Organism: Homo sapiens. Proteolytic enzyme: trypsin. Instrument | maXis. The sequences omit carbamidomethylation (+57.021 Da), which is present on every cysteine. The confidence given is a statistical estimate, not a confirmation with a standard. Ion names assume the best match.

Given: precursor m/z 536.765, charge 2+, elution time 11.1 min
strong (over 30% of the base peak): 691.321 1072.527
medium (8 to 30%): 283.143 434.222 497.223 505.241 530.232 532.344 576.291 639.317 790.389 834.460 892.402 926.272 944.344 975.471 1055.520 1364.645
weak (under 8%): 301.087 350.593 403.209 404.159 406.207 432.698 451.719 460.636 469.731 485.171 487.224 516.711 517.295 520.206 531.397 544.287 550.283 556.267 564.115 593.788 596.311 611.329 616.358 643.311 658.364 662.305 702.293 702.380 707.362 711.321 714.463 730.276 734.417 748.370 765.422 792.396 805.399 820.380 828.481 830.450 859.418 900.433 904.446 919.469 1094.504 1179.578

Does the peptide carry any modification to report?
Nope.

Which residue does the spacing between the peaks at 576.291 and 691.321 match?
The peaks are 115.030 apart, matching aspartate (D) with residue mass 115.027.

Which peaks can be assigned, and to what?
434.22 (y4), 576.29 (y6 +AA), 691.32 (y7 +D), 790.39 (y8 +V), 975.47 (y10 +GQ), 283.14 (b3 +PGQ), 639.32 (b7), 900.43 (y9-H2O), 1072.53 (precursor)

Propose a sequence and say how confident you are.
1. PGQVDAAMAGR, probability 0.99

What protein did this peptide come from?
Vitronectin (VTN, P04004), residues 343 to 353.

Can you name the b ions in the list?
b3 and b7.

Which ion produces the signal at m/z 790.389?
The ion y8 accounts for m/z 790.389: the last 8 residues (VDAAMAGR), charge 1+.